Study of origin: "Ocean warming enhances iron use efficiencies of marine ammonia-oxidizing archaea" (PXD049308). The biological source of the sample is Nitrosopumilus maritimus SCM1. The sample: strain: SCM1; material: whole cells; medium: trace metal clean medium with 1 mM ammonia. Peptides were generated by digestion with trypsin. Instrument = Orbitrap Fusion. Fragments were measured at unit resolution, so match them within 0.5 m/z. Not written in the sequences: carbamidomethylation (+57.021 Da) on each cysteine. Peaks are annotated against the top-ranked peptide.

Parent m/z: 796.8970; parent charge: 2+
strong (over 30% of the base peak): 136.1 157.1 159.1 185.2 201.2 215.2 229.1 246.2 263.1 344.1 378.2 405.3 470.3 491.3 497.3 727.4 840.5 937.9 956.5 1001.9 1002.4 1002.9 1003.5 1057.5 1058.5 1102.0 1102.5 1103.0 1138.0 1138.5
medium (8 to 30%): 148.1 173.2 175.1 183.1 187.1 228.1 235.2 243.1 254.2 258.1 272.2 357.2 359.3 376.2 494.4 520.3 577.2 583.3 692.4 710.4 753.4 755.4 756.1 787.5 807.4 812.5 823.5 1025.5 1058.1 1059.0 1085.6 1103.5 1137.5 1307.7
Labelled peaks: y1 +E at 148.1, y2 +D at 263.1, y3 +L at 376.2, y4 +D at 491.3, y6 +YV at 753.4, b2 +IN at 228.1, b4 +NQ at 470.3, b5 +I at 583.3, b7 +SG at 727.4, b8 +I at 840.5, b10 +YV at 1102.5, b7-NH3 at 710.4, b8-NH3 at 823.5, b10-NH3 at 1085.6, a8 at 812.5, Y immonium at 136.1
Ranked matches:
1. INNQISGIYVDLDE (99%)
Modified residues: none
Calculated monoisotopic mass: 1591.7730 Da
Intensity explained: 25%
Bond coverage: 9 of 13
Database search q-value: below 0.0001
Source protein: Uncharacterized protein (Nmar_1195, A9A5T6)
Location: 69-82
Protein's organism: Nitrosopumilus maritimus
Measured neutral mass: 1591.779 Da
Residues the ladder does not order: I1-N2, N3-Q4, S6-G7, Y9-V10